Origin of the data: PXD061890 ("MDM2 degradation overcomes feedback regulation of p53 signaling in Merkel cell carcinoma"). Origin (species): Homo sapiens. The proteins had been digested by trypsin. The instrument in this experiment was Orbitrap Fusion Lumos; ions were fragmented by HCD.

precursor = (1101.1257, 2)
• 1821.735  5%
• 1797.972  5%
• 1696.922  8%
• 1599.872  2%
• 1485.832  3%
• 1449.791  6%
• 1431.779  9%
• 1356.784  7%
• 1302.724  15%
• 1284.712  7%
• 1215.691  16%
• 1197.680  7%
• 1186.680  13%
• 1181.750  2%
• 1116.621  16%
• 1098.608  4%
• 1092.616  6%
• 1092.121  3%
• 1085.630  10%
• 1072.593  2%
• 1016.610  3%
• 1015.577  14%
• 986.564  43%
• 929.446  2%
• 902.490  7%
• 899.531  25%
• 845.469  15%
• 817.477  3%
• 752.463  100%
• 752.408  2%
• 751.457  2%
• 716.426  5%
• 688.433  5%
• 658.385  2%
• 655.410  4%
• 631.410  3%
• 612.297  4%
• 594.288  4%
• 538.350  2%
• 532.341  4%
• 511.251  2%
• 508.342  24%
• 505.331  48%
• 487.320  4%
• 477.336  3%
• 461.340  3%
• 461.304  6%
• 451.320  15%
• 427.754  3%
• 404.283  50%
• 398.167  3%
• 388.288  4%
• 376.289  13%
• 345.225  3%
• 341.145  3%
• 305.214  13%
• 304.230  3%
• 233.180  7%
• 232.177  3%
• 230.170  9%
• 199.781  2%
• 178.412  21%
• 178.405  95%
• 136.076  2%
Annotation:
451.32 y1
508.34 y2
655.41 y3
752.46 y4
899.53 y5
986.56 y6
1085.63 y7
1186.68 y8
1356.78 y10
1485.83 y11
1599.87 y12
1696.92 y13
1797.97 y14
404.28 b1
505.33 b2
716.43 b4
845.47 b5
902.49 b6
1015.58 b7
1116.62 b8
1215.69 b9
1302.72 b10
1449.79 b11
487.32 b2-H2O
1098.61 b8-H2O
1197.68 b9-H2O
1284.71 b10-H2O
1431.78 b11-H2O
376.29 a1
477.34 a2
688.43 a4
817.48 a5
1092.12 parent-H2O++
1092.62 parent-NH3++
341.15 internal PNE
398.17 internal PNEG
511.25 internal PNEGL
612.30 internal PNEGLT
305.21 cleaved tag
Match: [+304.2071]-VTPNEGLTVSFPFGK[+304.2071] 99%
Elemental formula: C90[13C]14H163N19[15N]4O28; Share of listed intensity explained: 73%; Organism: Homo sapiens; Observed mass: 2200.237 Da; Order taken from the database: none